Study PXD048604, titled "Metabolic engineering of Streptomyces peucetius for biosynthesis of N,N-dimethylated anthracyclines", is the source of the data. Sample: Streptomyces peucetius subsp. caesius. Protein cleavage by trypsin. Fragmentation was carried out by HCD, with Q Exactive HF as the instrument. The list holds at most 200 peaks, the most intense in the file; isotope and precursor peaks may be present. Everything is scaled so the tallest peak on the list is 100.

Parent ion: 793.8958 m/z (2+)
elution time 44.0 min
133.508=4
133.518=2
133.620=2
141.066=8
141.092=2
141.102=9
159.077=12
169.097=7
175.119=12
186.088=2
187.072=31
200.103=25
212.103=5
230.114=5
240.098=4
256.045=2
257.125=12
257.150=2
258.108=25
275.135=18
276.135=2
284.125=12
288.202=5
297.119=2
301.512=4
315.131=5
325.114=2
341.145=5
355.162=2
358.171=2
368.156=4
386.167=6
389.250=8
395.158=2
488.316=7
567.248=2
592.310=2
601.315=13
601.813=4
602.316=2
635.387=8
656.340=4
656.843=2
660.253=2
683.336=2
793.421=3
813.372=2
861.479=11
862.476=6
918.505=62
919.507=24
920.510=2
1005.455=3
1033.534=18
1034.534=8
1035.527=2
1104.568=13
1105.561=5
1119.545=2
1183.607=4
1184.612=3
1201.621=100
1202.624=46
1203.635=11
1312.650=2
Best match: ADAQPADGPEFVTLR (prob. 0.99)
Chemical formula: C69H107N19O24
Theoretical neutral mass: 1585.7736 Da
Precursor error: +2.1 ppm
Matched intensity: 85%
Bond coverage: 12 of 14
From protein: Multifunctional oxoglutarate decarboxylase/oxoglutarate dehydrogenase thiamine pyrophosphate-binding subunit/dihydrolipoyllysine-residue succinyltransferase subunit (OGH68_24680, A0ABY6IBF5)
Protein's organism: Streptomyces peucetius
Precursor neutral mass: 1585.777 Da
Residues whose order the peaks leave open: A1-D2, P9-E10
Ion assignments: 141.102 int. PA-CO; 159.077 a2; 169.097 int. PA; 175.119 y1; 187.072 b2; 200.103 int. AQ; 230.114 a3; 240.098 b3-H2O; 258.108 b3; 284.125 int. PAD; 288.202 y2; 315.131 int. DAQ; 341.145 int. PADG; 358.171 a4; 368.156 b4-H2O; 386.167 b4; 389.250 y3; 488.316 y4; 592.310 y11-H2O²⁺; 601.315 y11²⁺; 601.813 y11²⁺+i; 602.316 y11²⁺+2i; 635.387 y5; 656.340 y12-H2O²⁺; 656.843 y12-H2O²⁺+i; 861.479 y7; 862.476 y7+i; 918.505 y8; 919.507 y8+i; 920.510 y8+2i; 1033.534 y9; 1034.534 y9+i; 1104.568 y10; 1105.561 y10+i; 1183.607 y11-H2O; 1184.612 y11-H2O+i; 1201.621 y11; 1202.624 y11+i; 1203.635 y11+2i; 1312.650 y12-NH3